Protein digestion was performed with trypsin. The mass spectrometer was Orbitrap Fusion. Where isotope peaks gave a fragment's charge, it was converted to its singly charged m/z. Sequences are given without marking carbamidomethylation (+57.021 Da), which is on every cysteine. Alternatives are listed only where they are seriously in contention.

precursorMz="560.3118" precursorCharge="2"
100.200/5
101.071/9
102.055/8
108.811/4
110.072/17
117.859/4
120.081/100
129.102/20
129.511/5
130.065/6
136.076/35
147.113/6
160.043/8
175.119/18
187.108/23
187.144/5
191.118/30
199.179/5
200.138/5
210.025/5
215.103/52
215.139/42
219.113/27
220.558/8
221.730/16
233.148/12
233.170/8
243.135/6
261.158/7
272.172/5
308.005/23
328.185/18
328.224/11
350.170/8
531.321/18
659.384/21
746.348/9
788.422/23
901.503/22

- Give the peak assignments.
  175.12	y1
531.32	y5
659.38	y6
788.42	y7
901.50	y8
219.11	b2
191.12	a2
101.07	imm(Q)
102.06	imm(E)
120.08	imm(F)

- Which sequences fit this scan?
  FALEQGLSVR
Conf.: near certain, 99%

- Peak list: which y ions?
  y1, y5, y6, y7 and y8.

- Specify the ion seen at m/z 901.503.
  m/z 901.503 = y8; the last 8 residues (LEQGLSVR), charge 1+.

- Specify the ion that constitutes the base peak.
  The peak at m/z 120.081 is assigned to imm(F), which represents the immonium ion of phenylalanine.

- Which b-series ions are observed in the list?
  b2.